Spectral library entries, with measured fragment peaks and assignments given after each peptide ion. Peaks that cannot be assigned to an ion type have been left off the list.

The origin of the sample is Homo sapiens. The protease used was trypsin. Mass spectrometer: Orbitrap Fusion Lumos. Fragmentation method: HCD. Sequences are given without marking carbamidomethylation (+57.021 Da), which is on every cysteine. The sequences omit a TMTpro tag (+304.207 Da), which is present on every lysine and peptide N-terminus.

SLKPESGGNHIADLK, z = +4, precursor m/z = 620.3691
```text
110.071 : 42 [imm. H]
305.214 : 7 [tag ion]
451.320 : 47 [y1]
469.320 : 21 [b3^2]
539.306 : 25 [b10^3]
564.404 : 20 [y2]
577.001 : 6 [b11^3]
582.368 : 7 [b5^2]
600.680 : 3 [b12^3]
616.112 : 3 [precursor-17^4]
639.022 : 12 [b13^3]
654.393 : 4 [b7^2]
679.431 : 19 [y3]
682.906 : 13 [b8^2]
739.927 : 100 [b9^2]
750.468 : 62 [y4]
799.942 : 4 [b10-17^2]
808.456 : 13 [b10^2]
863.553 : 11 [y5]
```
Estimated probability: 0.99

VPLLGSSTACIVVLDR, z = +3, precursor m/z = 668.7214
```text
158.092 : 3 [y1-17]
175.118 : 23 [y1]
232.074 : 3 [int. AC]
246.126 : 5 [int. CI-28]
273.119 : 3 [y2-17]
274.121 : 5 [int. CI]
290.145 : 4 [y2]
305.213 : 4 [tag ion]
376.287 : 5 [a1]
381.249 : 3 [int. PLLG]
386.203 : 5 [y3-17]
403.229 : 13 [y3]
404.282 : 83 [b1]
501.336 : 4 [b2]
502.297 : 23 [y4]
586.425 : 7 [a3]
601.366 : 38 [y5]
614.419 : 100 [b3]
714.450 : 21 [y6]
727.503 : 23 [b4]
784.525 : 18 [b5]
853.548 : 4 [b6-18]
871.556 : 8 [b6]
874.480 : 55 [y7]
940.579 : 3 [b7-18]
945.517 : 32 [y8]
1046.565 : 19 [y9]
1133.595 : 11 [y10]
1220.629 : 6 [y11]
1259.643 : 3 [y12-18]
1260.642 : 3 [y12-18+i]
1277.652 : 15 [y12]
```
Estimated probability: 0.99

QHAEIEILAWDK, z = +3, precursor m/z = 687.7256
```text
110.071 : 3 [imm. H]
159.091 : 5 [imm. W]
215.139 : 2 [int. EI-28]
243.134 : 3 [int. EI]
285.669 : 16 [b2^2]
305.214 : 3 [tag ion]
321.188 : 17 [b3^2]
356.218 : 1 [int. IEI]
368.203 : 3 [y3-17^2]
372.176 : 1 [int. EIE]
385.709 : 62 [b4^2]
433.247 : 2 [b5-18^2]
433.273 : 9 [b1]
442.251 : 32 [b5^2]
451.320 : 23 [y1]
497.767 : 3 [b6-18^2]
506.773 : 100 [b6^2]
542.337 : 1 [a2]
549.317 : 5 [y2-17]
554.310 : 2 [b7-18^2]
563.315 : 19 [b7^2]
566.347 : 27 [y2]
570.332 : 8 [b2]
581.326 : 2 [y7-17^2]
619.856 : 2 [b8^2]
620.358 : 2 [b8^2+i]
641.369 : 6 [b3]
752.426 : 26 [y3]
770.412 : 9 [b4]
806.442 : 2 [y4-17]
823.463 : 21 [y4]
883.495 : 3 [b5]
936.547 : 8 [y5]
1012.537 : 10 [b6]
1049.630 : 2 [y6]
1050.634 : 2 [y6+i]
1125.620 : 3 [b7]
```
Estimated probability: 0.99